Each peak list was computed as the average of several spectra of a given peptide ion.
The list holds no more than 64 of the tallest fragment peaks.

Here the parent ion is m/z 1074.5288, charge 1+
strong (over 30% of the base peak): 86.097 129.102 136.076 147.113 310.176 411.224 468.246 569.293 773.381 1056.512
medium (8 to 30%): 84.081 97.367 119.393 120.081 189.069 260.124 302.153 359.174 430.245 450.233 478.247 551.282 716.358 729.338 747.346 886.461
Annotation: 147.11 = y1 +K | 310.18 = y2 +Y | 411.22 = y3 +T | 468.25 = y4 +G | 569.29 = y5 +T | 716.36 = y6 +F | 773.38 = y7 +G | 886.46 = y8 +L | 189.07 = b2 +GM | 302.15 = b3 +L | 359.17 = b4 +G | 129.10 = y1-H2O | 450.23 = y4-H2O | 551.28 = y5-H2O | 747.35 = b8-H2O | 1056.51 = precursor-H2O | 260.12 = internal TGT | 84.08 = imm. K-NH3 | 86.10 = imm. L/I | 120.08 = imm. F | 136.08 = imm. Y
Best hit: GMLGFTGTYK
Certainty: confident, 99%
Alternative assignments: none close
PTMs: none
Formula: C49H75N11O14S
Explained intensity: 91%
Bond coverage: 8 of 9
Residues the ladder does not order: G1-M2

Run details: The sample originates from Escherichia coli. Tandem mass spectra were obtained by HCD.